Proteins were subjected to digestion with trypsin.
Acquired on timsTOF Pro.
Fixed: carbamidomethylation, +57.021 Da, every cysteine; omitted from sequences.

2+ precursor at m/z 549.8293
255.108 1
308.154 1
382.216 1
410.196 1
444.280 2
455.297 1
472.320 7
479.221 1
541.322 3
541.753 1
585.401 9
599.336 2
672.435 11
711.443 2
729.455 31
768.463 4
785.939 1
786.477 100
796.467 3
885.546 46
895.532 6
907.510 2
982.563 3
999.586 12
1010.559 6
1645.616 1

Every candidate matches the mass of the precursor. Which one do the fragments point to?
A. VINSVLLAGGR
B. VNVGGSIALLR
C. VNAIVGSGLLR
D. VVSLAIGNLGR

VNVGGSIALLR, option B.

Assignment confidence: very strong, 99%
Identified fragments: 472.32 (y4), 585.40 (y5), 672.44 (y6), 729.46 (y7), 786.48 (y8), 885.55 (y9), 999.59 (y10), 455.30 (y4-NH3), 711.44 (y7-H2O), 768.46 (y8-H2O), 982.56 (y10-NH3), 410.20 (b5-NH3), 907.51 (b10-NH3), 541.32 (p-NH3 2+)